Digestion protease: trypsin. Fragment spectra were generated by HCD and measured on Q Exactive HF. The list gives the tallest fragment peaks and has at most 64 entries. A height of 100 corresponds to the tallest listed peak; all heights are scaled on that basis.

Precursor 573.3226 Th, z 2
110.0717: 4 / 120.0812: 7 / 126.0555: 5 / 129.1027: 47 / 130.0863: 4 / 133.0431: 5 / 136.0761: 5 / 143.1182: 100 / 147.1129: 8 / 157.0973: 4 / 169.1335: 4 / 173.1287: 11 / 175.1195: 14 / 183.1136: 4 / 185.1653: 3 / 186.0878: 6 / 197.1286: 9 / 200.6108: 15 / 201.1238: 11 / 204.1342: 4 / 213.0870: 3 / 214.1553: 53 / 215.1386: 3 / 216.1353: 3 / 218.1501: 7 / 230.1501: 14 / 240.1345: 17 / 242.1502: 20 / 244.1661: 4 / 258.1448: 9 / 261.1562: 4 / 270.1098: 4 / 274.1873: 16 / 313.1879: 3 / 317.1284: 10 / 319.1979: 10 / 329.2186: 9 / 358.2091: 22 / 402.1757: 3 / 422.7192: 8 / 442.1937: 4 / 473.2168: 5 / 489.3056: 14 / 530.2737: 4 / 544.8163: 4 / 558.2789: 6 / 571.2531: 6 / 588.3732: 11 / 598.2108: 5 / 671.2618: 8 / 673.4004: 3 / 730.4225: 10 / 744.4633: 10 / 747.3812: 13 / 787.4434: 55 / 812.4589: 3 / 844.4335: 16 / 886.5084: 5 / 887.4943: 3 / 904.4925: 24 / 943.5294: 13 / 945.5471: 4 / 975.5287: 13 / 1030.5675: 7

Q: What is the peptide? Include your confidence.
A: (+57.02)-LAC(+57.02)GVVGITKA
Assignment confidence: highly likely, 85%
Lower-ranked matches: other [less likely, 15%]

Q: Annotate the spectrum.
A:
ion	m/z
imm. C(cam)	133.0431
a1	143.1182
y2-NH3	201.1238
a2	214.1553
y2	218.1501
b2	242.1502
internal GVVG	313.1879
internal C(+57.02)GV	317.1284
y3	319.1979
y5	489.3056
y6	588.3732
y8	744.4633
y9	904.4925
y10	975.5287

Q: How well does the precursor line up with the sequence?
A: The calculated value is m/z 573.3210, and the resulting error is +2.8 ppm.

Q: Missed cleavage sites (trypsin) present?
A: The enzyme failed to cut after K10, giving a count of 1.

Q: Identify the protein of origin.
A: Superoxide dismutase [Cu-Zn] (A0A076G467), residues 143 to 153.

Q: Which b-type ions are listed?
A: b2.